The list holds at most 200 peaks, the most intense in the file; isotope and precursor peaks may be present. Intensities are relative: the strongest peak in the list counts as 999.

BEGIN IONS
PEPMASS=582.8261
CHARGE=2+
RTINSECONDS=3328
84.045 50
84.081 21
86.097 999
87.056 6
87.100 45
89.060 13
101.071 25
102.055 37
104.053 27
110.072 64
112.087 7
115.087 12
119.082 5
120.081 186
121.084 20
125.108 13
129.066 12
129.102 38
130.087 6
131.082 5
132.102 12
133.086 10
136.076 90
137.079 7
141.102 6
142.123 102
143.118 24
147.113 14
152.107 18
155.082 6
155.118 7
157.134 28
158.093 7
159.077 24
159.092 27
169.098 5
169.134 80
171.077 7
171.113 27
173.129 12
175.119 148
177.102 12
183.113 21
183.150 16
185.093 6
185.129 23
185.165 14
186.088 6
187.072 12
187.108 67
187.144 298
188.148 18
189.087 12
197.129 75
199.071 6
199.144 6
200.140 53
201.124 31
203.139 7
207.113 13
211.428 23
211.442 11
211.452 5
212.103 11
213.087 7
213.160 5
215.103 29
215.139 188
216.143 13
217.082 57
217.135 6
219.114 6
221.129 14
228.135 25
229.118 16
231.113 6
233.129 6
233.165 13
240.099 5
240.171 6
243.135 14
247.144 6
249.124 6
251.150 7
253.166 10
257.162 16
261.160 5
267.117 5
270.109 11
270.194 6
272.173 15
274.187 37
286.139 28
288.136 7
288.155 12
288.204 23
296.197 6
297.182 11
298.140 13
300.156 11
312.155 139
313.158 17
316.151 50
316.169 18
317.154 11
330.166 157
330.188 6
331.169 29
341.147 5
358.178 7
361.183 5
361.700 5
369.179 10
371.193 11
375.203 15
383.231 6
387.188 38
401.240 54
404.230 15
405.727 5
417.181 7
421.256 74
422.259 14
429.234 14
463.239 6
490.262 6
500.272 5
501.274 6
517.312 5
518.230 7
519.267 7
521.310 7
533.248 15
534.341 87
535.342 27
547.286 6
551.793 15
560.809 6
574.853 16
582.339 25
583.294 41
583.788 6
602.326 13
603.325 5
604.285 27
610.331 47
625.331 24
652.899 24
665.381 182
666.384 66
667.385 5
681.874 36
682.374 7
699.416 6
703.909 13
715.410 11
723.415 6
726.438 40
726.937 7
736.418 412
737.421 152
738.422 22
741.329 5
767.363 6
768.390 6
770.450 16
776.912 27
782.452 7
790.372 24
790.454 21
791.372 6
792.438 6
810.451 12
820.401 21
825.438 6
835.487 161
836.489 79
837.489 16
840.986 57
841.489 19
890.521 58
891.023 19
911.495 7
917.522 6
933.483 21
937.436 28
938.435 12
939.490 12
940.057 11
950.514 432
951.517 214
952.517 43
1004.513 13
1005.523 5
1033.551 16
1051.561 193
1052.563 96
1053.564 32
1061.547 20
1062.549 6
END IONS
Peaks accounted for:
y1: 175.119
y2: 274.187
y3: 421.256
y4: 534.341
y5: 665.381
y6: 736.418
y7: 835.487
y8: 950.514
y9: 1051.561
b2: 215.139
b3: 330.166
b4: 429.234
b5: 500.272
y1-NH3: 158.093
y2-NH3: 257.162
y3-NH3: 404.230
y4-NH3: 517.312
y8-NH3: 933.483
y9-H2O: 1033.551
b2-H2O: 197.129
b3-H2O: 312.155
a2: 187.144
a4: 401.240
internal VA-CO: 143.118
internal VA: 171.113
internal DV-CO: 187.108
internal TD-CO: 189.087
internal TD-H2O: 199.071
internal DV: 215.103
internal TD: 217.082
internal LF-CO: 233.165
internal FV: 247.144
internal LF: 261.160
internal DVA: 286.139
internal TDV-H2O: 298.140
internal TDV: 316.151
internal AML: 316.169
internal TDVA: 387.188
internal DVAM: 417.181
internal AMLF: 463.239
immonium L/I: 86.097
immonium M: 104.053
immonium R-NH3: 112.087
immonium F: 120.081
immonium L/I+i: 87.100
immonium F+i: 121.084
a2+i: 188.148
b2+i: 216.143
b3-H2O+i: 313.158
internal TDV+i: 317.154
b3+i: 331.169
y3+i: 422.259
y4+i: 535.342
y5+i: 666.384
y5+2i: 667.385
y6+i: 737.421
y6+2i: 738.422
y7+i: 836.489
y7+2i: 837.489
y8+i: 951.517
y8+2i: 952.517
y9+i: 1052.563
y9+2i: 1053.564
Candidates:
1. ITDVAMLFVR - very high
Formula: C53H89N13O14S; Error: +0.3 ppm; Share of listed intensity explained: 70%; Bonds covered: 9 of 9; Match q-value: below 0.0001; Protein: Acetylornithine deacetylase/Succinyl-diaminopimelate desuccinylase or related deacylase (H16_A1465, Q0KBM1); Location: 374-383; Taxon: Cupriavidus necator; Measured neutral mass: 1163.638 Da; Residues whose order the peaks leave open: none

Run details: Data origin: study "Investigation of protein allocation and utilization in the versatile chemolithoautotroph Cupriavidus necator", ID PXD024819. Derived from Cupriavidus necator H16. Recorded for this sample: strain: H16 (DSM 428); genome: GCA_000009285.2; material: whole cells; setting: chemostat steady state; medium: minimal medium, ammonium limitation (fructose carbon source); dilution rate: 0.25 per hour. Digestion was done with trypsin. The instrument in this experiment was Q Exactive HF; ions were fragmented by HCD.